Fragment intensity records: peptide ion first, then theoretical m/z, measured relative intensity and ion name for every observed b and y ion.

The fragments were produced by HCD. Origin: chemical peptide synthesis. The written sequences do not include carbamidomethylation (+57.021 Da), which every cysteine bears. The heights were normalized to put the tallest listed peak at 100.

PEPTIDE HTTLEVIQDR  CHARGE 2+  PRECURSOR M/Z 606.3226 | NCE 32
175.119 54 y1
239.114 96 b2
290.146 4 y2
340.162 5 b3
418.204 6 y3
519.267 3 b9++
531.289 17 y4
582.288 10 b5
630.357 22 y5
681.357 8 b6
759.400 25 y6
872.484 25 y7
973.531 100 y8
1074.579 57 y9

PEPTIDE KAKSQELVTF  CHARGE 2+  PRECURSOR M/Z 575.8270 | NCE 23
166.086 29 y1
200.139 1 b2
267.134 89 y2
328.234 3 b3
366.202 6 y3
393.229 5 b7++
442.764 31 b8++
479.286 10 y4
493.287 57 b9++
543.325 2 b5
672.367 4 b6
785.452 15 b7
884.520 100 b8
951.515 3 y8
985.568 8 b9
1022.552 6 y9

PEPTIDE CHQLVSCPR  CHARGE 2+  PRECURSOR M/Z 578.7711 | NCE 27
272.172 7 y2
298.097 92 b2
426.155 38 b3
432.202 6 y3
498.756 27 y8++
519.234 40 y4
539.240 18 b4
618.303 43 y5
638.308 14 b5
725.340 2 b6
731.387 55 y6
859.445 100 y7
885.371 3 b7

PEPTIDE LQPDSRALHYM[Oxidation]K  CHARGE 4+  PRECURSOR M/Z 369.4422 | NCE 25
147.113 5 y1
242.150 17 b2
294.148 3 y2
297.639 3 y4++
341.180 21 y8+++
349.185 1 b6++
354.181 1 y5++
379.522 1 y9+++
389.699 3 y6++
411.873 100 y10+++
443.552 1 b11+++
457.212 6 y3
467.750 1 y7++
511.266 14 y8++
541.262 1 b5
568.779 19 y9++
594.270 3 y4
617.306 1 y10++
707.354 1 y5
778.392 1 y6

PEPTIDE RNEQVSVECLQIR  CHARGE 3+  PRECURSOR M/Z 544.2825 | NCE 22
175.119 15 y1
264.630 8 b4++
265.176 3 y4++
271.151 1 b2
288.203 21 y2
314.164 13 b5++
345.192 14 y5++
357.680 38 b6++
400.194 3 b3
407.214 9 b7++
409.713 17 y6++
416.262 35 y3
459.247 15 y7++
471.736 15 b8++
502.763 12 y8++
528.253 47 b4
529.346 33 y4
551.751 7 b9++
608.293 4 b10++
627.321 54 b5
672.322 7 b11++
689.376 77 y5
714.353 42 b6
728.864 3 b12++
813.421 40 b7
818.419 100 y6
917.487 32 y7
942.464 16 b8
1004.519 26 y8
1102.495 5 b9
1215.579 1 b10

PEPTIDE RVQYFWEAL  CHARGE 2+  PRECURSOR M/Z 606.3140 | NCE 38
132.102 70 y1
203.139 44 y2
256.177 6 b2
384.235 18 b3
440.727 7 b6++
547.299 49 b4
694.367 95 b5
880.446 100 b6
1009.489 84 b7
1080.526 9 b8